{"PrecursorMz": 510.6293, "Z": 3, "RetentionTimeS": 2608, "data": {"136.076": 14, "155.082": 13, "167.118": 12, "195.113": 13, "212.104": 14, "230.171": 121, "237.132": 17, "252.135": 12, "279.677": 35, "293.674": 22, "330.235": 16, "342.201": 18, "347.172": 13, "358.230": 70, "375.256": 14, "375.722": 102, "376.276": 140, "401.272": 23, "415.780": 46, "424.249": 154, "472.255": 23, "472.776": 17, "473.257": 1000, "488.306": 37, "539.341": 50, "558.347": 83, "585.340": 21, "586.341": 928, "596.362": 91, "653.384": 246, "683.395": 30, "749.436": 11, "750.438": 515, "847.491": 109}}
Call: [TMT6plex]-QDLPPPGGYK[TMT6plex] [high, 99%]
Formula: C65[13C]8H114N14[15N]2O19; Cleavages seen: 9 of 9; Measured neutral mass: 1528.866 Da
Interpreted peaks: imm Y (136.08), internal PG (155.08), internal PP-28 (167.12), internal PP (195.11), internal PGG (212.10), whole tag (230.17), internal PPG (252.14), a1 (330.24), b1 (358.23), y5^2 (375.72), y1 (376.28), y6^2 (424.25), y7^2 (472.78), b2 (473.26), y2 (539.34), a3 (558.35), b3 (586.34), y3 (596.36), y4 (653.38), b4 (683.40), y5 (750.44), y6 (847.49)

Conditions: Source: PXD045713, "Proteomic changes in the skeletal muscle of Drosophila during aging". Derived from Drosophila melanogaster. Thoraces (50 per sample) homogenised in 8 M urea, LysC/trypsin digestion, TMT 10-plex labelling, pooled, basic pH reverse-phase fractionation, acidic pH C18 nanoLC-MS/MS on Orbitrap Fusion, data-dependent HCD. Recorded for this sample: run type: fraction series; strain: w1118; material: thorax (skeletal muscle), male; mixed conditions: age 1 week and 8 weeks; fraction: 15. Peptides were generated by digestion with trypsin. Fragment spectra were generated by HCD and measured on Orbitrap Fusion.